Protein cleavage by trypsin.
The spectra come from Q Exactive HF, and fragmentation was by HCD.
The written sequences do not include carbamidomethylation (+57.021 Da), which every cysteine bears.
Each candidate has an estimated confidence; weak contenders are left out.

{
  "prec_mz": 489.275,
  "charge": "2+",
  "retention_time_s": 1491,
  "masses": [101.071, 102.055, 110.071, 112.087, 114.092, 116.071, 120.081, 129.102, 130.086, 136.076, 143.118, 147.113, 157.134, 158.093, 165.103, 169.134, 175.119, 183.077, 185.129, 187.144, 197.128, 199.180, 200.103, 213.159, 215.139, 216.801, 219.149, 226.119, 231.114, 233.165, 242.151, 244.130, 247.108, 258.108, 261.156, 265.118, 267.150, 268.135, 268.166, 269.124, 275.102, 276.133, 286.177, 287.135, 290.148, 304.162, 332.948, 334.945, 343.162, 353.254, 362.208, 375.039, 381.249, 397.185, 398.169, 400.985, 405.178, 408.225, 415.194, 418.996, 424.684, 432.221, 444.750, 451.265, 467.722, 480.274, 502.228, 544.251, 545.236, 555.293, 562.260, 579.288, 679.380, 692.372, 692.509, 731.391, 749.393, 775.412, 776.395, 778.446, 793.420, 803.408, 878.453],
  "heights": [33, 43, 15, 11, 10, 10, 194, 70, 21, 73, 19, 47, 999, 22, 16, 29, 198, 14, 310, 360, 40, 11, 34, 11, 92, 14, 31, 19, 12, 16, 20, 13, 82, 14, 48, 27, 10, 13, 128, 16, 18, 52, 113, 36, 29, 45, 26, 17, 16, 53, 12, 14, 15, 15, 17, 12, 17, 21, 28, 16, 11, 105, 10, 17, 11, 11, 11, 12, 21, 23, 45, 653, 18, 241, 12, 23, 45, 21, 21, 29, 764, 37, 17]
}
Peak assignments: 157.134 = a2, 793.420 = y6, 185.129 = b2, 175.119 = y1, 136.076 = Imm-Y, 158.093 = y1-NH3, 775.412 = y6-H2O, 776.395 = y6-NH3, 679.380 = y5, 451.265 = y3, 343.162 = internal NID, 112.087 = Imm-R-NH3, 480.274 = p-H2O 2+
Interpretation: LANIDYLR, 75%
Neutral mass: 976.535 Da